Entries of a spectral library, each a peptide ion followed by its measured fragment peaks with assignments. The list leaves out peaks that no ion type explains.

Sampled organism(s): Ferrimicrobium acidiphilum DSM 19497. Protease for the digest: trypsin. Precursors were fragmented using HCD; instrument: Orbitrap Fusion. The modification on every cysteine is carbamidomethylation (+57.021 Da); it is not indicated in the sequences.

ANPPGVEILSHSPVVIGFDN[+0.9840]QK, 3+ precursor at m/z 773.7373
169.06	3	b2-NH3
186.09	7	b2
275.17	2	y2
283.14	1	b3
390.20	2	y3
559.30	7	y10++
593.33	2	internal-PPGVEI
602.81	2	y11++
652.30	2	y5
679.70	2	y19+++
709.32	9	y6
712.04	61	y20+++
712.38	100	y20+++ isotope
822.40	8	y7
892.48	1	y16++
892.97	2	y16++ isotope
921.47	8	y8
942.01	2	y17++
970.50	3	y18++
1010.04	2	y19-H2O++
1019.04	17	y19++
1019.54	28	y19++ isotope
1059.06	2	y20-NH3++
1067.56	25	y20++
1068.06	39	y20++ isotope
1117.59	15	y10
1204.62	5	y11
Probability correct: 85%
Other candidates: ANPPGVEILSHSPVVIGFDNQ[+0.9840]K, 15%

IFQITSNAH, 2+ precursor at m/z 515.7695
101.07	26	imm(Q)
110.07	12	imm(H)
120.08	28	imm(F)
156.08	38	y1
227.11	18	y2
233.16	72	a2
261.16	32	b2
265.12	11	y5++
276.14	26	internal-FQ
376.69	34	y7-H2O++
389.22	46	b3
428.19	33	y4
529.24	86	y5
642.32	100	y6
752.37	24	y7-H2O
753.35	66	y7-NH3
770.38	45	y7
917.46	29	y8
Probability correct: 99%